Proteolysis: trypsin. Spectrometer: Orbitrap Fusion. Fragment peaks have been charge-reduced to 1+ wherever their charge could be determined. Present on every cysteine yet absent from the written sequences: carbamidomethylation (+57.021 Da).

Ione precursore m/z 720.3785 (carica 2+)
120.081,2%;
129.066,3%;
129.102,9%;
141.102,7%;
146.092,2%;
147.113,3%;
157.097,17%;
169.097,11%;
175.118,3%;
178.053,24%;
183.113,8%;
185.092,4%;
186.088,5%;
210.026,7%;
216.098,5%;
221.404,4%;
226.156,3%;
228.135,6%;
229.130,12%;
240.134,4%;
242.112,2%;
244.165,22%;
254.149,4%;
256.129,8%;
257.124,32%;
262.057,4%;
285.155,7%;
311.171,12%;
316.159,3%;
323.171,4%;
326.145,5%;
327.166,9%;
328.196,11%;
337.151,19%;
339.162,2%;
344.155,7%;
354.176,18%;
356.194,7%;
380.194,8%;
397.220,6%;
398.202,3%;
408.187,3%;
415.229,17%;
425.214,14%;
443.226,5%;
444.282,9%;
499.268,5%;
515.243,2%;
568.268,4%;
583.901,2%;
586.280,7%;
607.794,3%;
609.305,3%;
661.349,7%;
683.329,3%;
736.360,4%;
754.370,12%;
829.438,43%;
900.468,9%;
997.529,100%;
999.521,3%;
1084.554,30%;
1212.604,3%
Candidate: VGAGASPAPASTSAAPK 0.99
Modified residues: none; Chemical formula: C61H102N18O22; Monoisotopic mass: 1438.7416 Da; Mass error: +0.6 ppm; Bond coverage: 10 of 16; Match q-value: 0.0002; Stretches of unproven order: V1-G2, P9-A10, S11-A15
Annotation: int GA (129.066) | a2 (129.102) | int PA-CO (141.102) | y1 (147.113) | b2 (157.097) | int PA (169.097) | int SP (185.092) | int GAG (186.088) | int GAS (216.098) | y2-H2O (226.156) | b3 (228.135) | int APA (240.134) | y2 (244.165) | int ASP (256.129) | int GAGA (257.124) | b4 (285.155) | int ASPA (327.166) | a5 (328.196) | b5 (356.194) | y9++ (415.229) | b6-H2O (425.214) | b6 (443.226) | y11++ (499.268) | int PASTSA (515.243) | y7 (661.349) | y9 (829.438) | y10 (900.468) | y11 (997.529) | y12 (1084.554) | y14 (1212.604)